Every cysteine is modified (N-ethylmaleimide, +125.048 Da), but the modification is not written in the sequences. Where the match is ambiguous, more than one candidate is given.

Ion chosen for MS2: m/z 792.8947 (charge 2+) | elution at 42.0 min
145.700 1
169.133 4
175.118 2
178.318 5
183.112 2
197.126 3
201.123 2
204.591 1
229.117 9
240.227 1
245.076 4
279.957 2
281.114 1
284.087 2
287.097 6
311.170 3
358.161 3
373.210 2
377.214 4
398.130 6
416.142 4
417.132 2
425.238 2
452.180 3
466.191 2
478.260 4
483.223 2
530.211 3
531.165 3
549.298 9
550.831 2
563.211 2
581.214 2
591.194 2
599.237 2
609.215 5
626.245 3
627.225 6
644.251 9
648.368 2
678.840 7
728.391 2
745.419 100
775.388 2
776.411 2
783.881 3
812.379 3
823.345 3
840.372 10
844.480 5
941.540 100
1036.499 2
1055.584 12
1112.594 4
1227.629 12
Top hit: LDEN[Deamidated]GNPVPVATTTR (99%)
Modified residues: deamidation on N4
Formula: C66H109N19O26
Monoisotopic mass: 1583.7791 Da
Precursor mass error: -2.7 ppm
Intensity explained: 87%
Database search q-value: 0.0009
From protein: Ubinuclein middle domain-containing protein (FGENESH: predicted gene_1.498, A0A0K3C7K4)
Location: 399-413
Organism: Rhodotorula toruloides
Stretches of unproven order: L1-D2
Peak identities: 941.540: y9 | 745.419: y7 | 1227.629: y12 | 1055.584: y10 | 840.372: b8 | 229.117: b2 | 644.251: b6 | 549.298: y5 | 678.840: y13^2 | 627.225: b6-NH3 | 287.097: internal N[Deamidated]GN | 844.480: y8 | 169.133: internal PV-CO | 416.142: internal EN[Deamidated]GN | 377.214: y3 | 478.260: y4 | 1112.594: y11 | 245.076: internal DE | 626.245: b6-H2O | 358.161: b3 | 823.345: b8-NH3 | 530.211: b5 | 197.126: internal PV | 311.170: internal NPV | 812.379: a8 | 728.391: y7-NH3 | 201.123: a2 | 175.118: y1 | 648.368: y6 | 373.210: y7^2 | 1036.499: b10

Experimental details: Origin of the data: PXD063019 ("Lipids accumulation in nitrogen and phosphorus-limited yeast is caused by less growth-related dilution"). The study's record names Yarrowia lipolytica and Rhodotorula toruloides. Experimental condition: strain: IFO0880; material: cells; method: label-free data-dependent acquisition, Orbitrap Fusion Lumos. enzyme=trypsin. Fragmentation was carried out by HCD.